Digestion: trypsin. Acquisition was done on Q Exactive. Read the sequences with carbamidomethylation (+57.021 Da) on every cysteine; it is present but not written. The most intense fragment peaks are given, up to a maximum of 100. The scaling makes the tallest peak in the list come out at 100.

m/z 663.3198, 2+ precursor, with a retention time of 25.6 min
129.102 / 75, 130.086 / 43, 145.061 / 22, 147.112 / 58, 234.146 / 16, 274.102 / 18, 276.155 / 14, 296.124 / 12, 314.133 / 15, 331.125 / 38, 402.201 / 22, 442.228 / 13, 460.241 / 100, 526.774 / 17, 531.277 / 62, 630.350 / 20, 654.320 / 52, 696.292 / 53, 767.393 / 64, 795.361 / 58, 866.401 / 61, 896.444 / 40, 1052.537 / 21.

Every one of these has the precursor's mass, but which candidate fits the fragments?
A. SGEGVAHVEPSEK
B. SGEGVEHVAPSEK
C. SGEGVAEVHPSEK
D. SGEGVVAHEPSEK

The answer is B, SGEGVEHVAPSEK. Matched fragment ions of the b and y series: 10 for A, 14 for B, 10 for C and 10 for D.

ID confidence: 99%
Peak assignments:
129.102 → y1-H2O
130.086 → y1-NH3
145.061 → b2
147.112 → y1
274.102 → b3
276.155 → y2
296.124 → internal-PSE-H2O
314.133 → internal-PSE
331.125 → b4
442.228 → y4-H2O
460.241 → y4
526.774 → y10++
531.277 → y5
630.350 → y6
654.320 → p-H2O++
696.292 → b7
795.361 → b8
866.401 → b9
896.444 → y8
1052.537 → y10